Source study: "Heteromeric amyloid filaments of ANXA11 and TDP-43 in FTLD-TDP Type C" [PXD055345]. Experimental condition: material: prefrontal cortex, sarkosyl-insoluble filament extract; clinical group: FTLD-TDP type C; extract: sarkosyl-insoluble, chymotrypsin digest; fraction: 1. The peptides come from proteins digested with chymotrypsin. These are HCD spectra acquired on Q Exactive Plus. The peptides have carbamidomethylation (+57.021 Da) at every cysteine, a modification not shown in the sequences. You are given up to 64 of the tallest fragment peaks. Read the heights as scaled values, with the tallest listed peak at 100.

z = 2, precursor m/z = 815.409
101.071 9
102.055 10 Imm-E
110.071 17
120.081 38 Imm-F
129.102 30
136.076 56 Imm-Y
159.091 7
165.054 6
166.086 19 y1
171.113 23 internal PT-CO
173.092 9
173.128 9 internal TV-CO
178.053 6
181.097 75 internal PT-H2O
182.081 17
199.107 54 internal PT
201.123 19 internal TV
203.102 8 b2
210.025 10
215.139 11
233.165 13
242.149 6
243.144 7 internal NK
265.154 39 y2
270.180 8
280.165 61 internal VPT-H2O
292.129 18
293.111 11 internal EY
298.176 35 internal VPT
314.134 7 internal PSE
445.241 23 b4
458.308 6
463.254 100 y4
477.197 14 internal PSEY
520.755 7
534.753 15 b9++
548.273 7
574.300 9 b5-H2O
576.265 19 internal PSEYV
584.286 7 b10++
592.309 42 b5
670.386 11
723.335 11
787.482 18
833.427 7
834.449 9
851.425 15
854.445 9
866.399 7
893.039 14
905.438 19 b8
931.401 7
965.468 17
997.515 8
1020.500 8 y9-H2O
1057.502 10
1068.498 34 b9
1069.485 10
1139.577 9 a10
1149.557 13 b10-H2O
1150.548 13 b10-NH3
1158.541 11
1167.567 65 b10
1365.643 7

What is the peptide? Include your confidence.
TTNKFPSEYVPTVF
Probability correct: 99%